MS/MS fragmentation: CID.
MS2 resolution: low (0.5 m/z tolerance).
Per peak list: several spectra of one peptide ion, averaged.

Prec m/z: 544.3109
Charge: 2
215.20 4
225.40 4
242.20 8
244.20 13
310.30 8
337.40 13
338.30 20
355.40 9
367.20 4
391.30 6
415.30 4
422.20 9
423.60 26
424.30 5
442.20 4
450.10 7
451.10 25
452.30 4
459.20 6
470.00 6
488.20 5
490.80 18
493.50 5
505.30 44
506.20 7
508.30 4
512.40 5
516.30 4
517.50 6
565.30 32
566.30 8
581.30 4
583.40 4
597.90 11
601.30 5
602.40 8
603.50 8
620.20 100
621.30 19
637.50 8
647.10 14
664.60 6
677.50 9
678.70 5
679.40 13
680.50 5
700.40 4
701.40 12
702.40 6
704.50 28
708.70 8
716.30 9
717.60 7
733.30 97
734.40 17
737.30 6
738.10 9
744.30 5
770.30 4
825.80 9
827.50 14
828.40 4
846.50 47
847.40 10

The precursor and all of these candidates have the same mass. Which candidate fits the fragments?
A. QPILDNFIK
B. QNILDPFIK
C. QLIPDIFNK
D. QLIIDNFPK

Choice D (QLIIDNFPK).

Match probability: 0.99
What each peak is: {"b2": 242.20, "y2": 244.20, "b3-H2O": 337.40, "b3-NH3": 338.30, "b3": 355.40, "y3": 391.30, "y4-NH3": 488.20, "y4": 505.30, "y4 13C": 506.20, "b5-H2O": 565.30, "b5": 583.40, "y5-H2O": 602.40, "y5": 620.20, "y5 13C": 621.30, "b6-H2O": 679.40, "y6-NH3": 716.30, "y6": 733.30, "y6 13C": 734.40, "b7-NH3": 827.50, "y7": 846.50, "y7 13C": 847.40}